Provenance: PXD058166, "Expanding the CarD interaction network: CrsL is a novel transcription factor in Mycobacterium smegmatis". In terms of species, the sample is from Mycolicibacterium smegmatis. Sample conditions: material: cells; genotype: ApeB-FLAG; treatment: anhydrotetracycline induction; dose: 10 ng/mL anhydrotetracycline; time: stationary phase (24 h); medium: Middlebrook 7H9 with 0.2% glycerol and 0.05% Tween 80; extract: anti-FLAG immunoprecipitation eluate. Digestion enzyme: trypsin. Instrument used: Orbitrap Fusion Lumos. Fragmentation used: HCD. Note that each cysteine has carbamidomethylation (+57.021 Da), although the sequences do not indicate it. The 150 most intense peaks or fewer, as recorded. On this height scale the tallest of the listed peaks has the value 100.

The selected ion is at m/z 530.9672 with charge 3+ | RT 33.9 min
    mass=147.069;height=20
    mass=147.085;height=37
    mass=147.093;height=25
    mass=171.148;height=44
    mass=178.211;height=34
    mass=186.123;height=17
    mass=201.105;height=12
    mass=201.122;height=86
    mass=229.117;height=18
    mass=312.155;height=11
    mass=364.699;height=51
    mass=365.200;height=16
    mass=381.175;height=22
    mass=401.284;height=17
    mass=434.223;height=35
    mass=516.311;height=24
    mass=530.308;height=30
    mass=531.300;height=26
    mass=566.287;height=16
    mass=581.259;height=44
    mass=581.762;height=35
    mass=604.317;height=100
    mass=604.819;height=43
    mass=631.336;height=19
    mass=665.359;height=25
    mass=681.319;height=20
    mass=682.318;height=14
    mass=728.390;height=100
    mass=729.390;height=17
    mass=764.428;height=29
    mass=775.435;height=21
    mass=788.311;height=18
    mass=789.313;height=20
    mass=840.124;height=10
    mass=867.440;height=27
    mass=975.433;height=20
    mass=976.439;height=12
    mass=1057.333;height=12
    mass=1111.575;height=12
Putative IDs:
* VVGKPPADVPDDLIR (0.90)
Elemental formula: C71H119N19O22
Mass error: +1.3 ppm
Explained intensity: 54%
Residues the ladder does not order: V1-K4, P5-D8, L13-R15
Peaks accounted for: 171.15 a2, 186.12 internal GK, 201.12 internal DL-CO, 229.12 internal DL, 312.16 internal DVP, 364.70 y6^2, 365.20 y6^2 13C, 381.18 internal PPAD, 401.28 y3, 516.31 y4, 604.32 y11^2, 604.82 y11^2 13C, 631.34 y5, 728.39 y6, 729.39 y6 13C, 764.43 b8